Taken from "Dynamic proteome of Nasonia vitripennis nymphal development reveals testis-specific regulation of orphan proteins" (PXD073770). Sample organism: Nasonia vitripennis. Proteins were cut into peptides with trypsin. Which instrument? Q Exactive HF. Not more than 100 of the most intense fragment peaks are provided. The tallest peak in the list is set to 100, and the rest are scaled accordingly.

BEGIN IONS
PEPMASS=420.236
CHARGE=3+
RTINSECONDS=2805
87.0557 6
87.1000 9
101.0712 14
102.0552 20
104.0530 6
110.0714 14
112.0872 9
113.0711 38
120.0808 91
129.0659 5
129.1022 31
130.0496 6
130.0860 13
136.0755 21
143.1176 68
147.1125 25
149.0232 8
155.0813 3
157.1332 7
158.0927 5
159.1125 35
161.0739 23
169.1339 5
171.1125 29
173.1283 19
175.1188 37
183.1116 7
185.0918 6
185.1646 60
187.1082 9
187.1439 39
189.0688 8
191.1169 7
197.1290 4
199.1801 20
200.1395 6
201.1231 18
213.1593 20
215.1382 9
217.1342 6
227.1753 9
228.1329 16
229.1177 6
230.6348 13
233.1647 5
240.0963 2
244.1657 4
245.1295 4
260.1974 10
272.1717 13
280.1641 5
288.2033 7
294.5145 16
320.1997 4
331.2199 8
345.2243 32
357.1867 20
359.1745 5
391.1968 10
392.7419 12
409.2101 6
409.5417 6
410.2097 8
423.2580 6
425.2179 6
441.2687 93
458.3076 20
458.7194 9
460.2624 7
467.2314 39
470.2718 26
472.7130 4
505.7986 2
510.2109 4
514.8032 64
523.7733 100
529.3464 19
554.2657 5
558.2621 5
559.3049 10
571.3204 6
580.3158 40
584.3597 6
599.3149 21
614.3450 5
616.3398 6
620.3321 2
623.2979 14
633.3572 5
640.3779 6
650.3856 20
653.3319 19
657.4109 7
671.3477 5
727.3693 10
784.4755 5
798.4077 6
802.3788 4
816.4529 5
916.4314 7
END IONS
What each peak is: imm N at 87.06; imm E at 102.06; imm M at 104.05; imm R-NH3 at 112.09; y1-NH3 at 158.09; y1 at 175.12; a2 at 185.16; b2 at 213.16; y3++ at 230.63; y2 at 331.22; internal INM at 359.17; y6++ at 410.21; b4-NH3 at 423.26; y7-NH3++ at 458.72; y3 at 460.26; y7++ at 467.23; y8++ at 523.77; y4-NH3 at 558.26; b5 at 571.32; y9++ at 580.32; y5-NH3 at 671.35; y6-NH3 at 802.38; y7-NH3 at 916.43
Peptide call: VLINMIDERR
Match probability: 99%
Competing matches: none
Mods: none
Molecular formula: C53H95N17O16S
Matched intensity: 26%
Backbone bonds with an ion: 8 of 9
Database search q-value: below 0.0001
From protein: Phosphomannomutase (100121864, A0A7M7G6T3)
Protein positions: 241-250